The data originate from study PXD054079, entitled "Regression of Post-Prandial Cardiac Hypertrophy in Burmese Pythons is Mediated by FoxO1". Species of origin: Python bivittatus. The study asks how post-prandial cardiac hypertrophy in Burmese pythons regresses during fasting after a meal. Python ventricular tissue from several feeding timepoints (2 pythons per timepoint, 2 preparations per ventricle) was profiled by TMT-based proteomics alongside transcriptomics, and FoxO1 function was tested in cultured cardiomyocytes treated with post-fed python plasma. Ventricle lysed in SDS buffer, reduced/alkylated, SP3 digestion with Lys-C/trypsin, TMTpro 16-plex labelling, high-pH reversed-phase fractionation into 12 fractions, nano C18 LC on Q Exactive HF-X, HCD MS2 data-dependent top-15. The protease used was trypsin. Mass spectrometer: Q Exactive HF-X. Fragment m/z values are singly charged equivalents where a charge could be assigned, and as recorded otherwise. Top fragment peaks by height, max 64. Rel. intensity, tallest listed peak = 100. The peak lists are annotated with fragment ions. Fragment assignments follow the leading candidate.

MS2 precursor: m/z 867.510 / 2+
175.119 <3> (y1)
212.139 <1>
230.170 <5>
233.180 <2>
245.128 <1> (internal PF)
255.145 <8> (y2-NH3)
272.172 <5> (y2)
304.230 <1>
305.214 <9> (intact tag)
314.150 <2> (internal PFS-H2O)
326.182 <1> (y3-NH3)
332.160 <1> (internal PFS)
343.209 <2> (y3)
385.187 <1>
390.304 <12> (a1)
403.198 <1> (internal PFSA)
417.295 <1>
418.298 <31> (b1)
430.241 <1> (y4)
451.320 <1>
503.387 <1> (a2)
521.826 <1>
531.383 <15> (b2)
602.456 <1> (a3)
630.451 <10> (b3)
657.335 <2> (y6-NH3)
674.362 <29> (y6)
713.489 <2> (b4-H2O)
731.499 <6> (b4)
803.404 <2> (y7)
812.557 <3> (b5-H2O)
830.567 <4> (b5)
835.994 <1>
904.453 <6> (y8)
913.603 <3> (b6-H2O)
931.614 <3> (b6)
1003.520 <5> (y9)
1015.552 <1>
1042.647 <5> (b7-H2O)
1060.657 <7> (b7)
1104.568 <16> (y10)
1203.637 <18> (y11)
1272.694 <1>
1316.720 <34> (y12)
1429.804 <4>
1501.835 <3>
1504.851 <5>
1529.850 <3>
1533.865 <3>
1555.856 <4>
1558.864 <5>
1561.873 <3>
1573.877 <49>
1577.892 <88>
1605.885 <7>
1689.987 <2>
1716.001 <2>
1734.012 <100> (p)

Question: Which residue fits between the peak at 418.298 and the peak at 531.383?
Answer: The two peaks differ by 113.085; this matches leucine or isoleucine (L/I), residue mass 113.084.

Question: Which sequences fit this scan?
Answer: (+304.21)-IIVTVTEPFSAPR [confident]

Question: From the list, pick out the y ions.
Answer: y1, y2, y3, y4, y6, y7, y8, y9, y10, y11 and y12.

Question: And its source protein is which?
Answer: Platelet endothelial cell adhesion molecule (PECAM1, A0A9F2QZG0), residues 216 to 228.